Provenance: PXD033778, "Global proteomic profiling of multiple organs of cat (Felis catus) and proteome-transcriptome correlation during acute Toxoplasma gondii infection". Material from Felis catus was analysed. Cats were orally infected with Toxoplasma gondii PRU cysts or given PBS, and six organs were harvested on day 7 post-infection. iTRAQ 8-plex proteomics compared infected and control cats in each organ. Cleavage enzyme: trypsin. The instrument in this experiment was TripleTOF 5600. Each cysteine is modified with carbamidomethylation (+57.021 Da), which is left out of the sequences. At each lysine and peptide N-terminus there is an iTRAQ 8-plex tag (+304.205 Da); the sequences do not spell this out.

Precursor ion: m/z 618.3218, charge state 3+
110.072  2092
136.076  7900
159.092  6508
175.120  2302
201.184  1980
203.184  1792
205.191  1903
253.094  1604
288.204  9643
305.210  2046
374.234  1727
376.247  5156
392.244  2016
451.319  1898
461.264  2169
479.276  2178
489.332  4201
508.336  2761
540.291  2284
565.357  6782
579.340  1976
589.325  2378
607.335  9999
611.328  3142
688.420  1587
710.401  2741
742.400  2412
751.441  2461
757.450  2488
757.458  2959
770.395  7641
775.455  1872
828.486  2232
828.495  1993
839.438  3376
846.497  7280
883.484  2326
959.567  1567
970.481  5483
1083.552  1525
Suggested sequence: SSQYLMEVAHDLR [0.99]
Mods: only the fixed ones | Monoisotopic mass: 1851.9456 Da | Mass error: -1.1 ppm | Intensity explained: 55% | Bonds covered: 11 of 12 | Neutral mass: 1851.944 Da | Residues the ladder does not order: H10-D11
Marked peaks: 110.072 immonium H | 136.076 immonium Y | 175.120 y1 | 253.094 HD internal | 288.204 y2 | 392.244 b1 | 461.264 b2-H2O | 479.276 b2 | 540.291 y4 | 579.340 a3 | 589.325 b3-H2O | 607.335 b3 | 611.328 y5 | 710.401 y6 | 742.400 a4 | 770.395 b4 | 839.438 y7 | 883.484 b5 | 970.481 y8 | 1083.552 y9